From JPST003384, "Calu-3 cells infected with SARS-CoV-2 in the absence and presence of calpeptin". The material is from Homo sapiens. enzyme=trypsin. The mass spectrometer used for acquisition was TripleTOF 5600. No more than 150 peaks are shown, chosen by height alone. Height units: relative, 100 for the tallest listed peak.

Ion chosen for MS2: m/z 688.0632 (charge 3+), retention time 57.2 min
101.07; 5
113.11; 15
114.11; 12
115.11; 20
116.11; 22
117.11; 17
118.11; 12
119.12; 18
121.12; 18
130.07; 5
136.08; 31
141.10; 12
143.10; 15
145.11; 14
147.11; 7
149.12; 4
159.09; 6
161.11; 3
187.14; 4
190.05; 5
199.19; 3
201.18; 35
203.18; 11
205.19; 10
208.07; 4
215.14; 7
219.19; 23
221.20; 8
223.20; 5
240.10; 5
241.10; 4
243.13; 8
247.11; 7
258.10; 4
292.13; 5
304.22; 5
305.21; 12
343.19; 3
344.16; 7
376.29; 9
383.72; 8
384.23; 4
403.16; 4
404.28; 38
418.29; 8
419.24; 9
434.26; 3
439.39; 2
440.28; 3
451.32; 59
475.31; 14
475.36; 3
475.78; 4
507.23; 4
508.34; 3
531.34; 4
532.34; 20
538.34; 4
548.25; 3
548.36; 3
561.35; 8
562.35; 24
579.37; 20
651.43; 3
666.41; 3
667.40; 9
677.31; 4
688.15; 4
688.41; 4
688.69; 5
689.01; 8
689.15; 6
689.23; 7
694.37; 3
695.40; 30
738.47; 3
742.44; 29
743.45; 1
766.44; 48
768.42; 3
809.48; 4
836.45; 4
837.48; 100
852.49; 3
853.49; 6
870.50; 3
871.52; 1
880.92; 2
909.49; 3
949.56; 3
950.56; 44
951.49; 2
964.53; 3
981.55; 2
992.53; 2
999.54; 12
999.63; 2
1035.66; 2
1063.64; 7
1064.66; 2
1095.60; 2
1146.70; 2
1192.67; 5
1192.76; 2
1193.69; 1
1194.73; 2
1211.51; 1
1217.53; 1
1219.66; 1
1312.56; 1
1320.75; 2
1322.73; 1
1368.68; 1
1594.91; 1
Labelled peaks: 451.32 y1, 579.37 y2, 742.44 y3, 870.50 y4, 999.54 y5, 404.28 b1, 475.31 b2, 532.34 b3, 695.40 b4, 766.44 b5, 837.48 b6, 950.56 b7, 1063.64 b8, 1192.67 b9, 1320.75 b10, 562.35 y2-NH3, 852.49 y4-H2O, 1095.60 y6-NH3, 376.29 a1, 667.40 a4, 809.48 a6, 215.14 int LE-CO, 243.13 int LE, 136.08 imm. Y, 305.21 tag ion, 113.11 reporter, 114.11 reporter, 115.11 reporter, 116.11 reporter, 117.11 reporter, 118.11 reporter, 119.12 reporter, 121.12 reporter, 743.45 y3 isotope
Putative peptide: [iTRAQ8plex]-VAGYAALLEQYQK[iTRAQ8plex] (secure, 99%)
Modified residues: an iTRAQ 8-plex tag on the N-terminus and an iTRAQ 8-plex tag on K13; Calculated monoisotopic mass: 2061.1720 Da; Cleavages seen: 12 of 12; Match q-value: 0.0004; Organism: Homo sapiens